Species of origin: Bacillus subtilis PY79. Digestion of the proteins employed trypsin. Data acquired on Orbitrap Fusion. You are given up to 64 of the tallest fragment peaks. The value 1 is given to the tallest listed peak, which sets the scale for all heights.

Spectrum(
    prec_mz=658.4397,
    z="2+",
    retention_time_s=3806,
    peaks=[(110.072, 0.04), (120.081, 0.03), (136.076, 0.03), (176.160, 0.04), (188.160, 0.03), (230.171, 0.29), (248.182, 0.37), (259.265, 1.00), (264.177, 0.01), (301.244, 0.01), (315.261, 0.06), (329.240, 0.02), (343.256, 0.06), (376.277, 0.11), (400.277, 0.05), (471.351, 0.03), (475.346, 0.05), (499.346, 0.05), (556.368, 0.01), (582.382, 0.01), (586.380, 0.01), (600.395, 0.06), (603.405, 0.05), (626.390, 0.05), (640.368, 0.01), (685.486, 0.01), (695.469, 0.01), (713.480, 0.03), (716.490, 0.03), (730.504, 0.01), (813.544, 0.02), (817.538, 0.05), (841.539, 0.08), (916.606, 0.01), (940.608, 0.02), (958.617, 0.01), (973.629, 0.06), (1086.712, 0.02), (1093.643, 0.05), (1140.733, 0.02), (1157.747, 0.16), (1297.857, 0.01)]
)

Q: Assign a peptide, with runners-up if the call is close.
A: [+229.1629]-LGVTLQVK[+229.1629] (secure, 99%)

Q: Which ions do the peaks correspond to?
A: 230.171 [whole tag] | 315.261 [a1] | 343.256 [b1] | 376.277 [y1] | 400.277 [b2] | 471.351 [a3] | 475.346 [y2] | 499.346 [b3] | 582.382 [b4-18] | 586.380 [y3-17] | 600.395 [b4] | 603.405 [y3] | 685.486 [a5] | 695.469 [b5-18] | 713.480 [b5] | 716.490 [y4] | 813.544 [a6] | 817.538 [y5] | 841.539 [b6] | 916.606 [y6] | 940.608 [b7] | 973.629 [y7]

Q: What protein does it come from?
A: Organic hydroperoxide resistance protein OhrA (ohrA, O34762), residues 96 to 103.

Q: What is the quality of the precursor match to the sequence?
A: Compared with the calculated m/z (658.4393), the error amounts to +0.6 ppm.